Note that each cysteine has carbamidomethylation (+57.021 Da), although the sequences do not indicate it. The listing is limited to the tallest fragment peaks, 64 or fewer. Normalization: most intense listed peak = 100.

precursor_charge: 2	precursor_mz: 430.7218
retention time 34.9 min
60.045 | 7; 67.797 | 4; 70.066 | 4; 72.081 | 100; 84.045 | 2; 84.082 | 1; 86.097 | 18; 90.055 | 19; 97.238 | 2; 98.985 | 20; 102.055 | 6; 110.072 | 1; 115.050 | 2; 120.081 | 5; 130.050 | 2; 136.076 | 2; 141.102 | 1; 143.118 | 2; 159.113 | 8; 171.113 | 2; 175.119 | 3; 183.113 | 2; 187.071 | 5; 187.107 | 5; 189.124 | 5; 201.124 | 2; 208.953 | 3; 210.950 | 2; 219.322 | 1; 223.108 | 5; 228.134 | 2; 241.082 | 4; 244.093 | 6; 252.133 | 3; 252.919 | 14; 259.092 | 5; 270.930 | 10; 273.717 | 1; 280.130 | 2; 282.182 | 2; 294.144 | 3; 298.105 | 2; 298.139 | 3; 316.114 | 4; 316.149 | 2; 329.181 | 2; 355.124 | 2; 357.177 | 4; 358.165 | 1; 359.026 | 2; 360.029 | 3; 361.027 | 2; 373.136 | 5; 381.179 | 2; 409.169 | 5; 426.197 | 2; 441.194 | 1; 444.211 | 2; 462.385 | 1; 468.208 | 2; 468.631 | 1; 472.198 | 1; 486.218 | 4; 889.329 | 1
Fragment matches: 90.055 is y1 +A | 189.124 is y2 +V | 171.113 is b2 +LG | 228.134 is b3 +G | 357.177 is b4 +E | 486.218 is b5 +E | 468.208 is b5-H2O | 143.118 is a2 | 329.181 is a4 | 115.050 is internal-GG | 159.113 is internal-VS-CO | 187.071 is internal-GE | 187.107 is internal-VS | 241.082 is internal-EE-H2O | 244.093 is internal-GGE | 259.092 is internal-EE | 298.105 is internal-GEE-H2O | 298.139 is internal-EVS-H2O | 316.114 is internal-GEE | 316.149 is internal-EVS | 373.136 is internal-GGEE | 60.045 is imm(S) | 72.081 is imm(V) | 84.045 is imm(E-H2O) | 86.097 is imm(L/I) | 102.055 is imm(E)
Ranking:
* LGGEEVSVA (prob. 0.75)
* another sequence or form (prob. 0.25)

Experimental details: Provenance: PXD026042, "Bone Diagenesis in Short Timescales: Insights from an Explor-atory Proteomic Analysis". In terms of species, the sample is from Rattus rattus. The sample: material: limb bone; extract: acid-insoluble guanidine hydrochloride extract. Proteins were digested with trypsin. Measured on Q Exactive HF.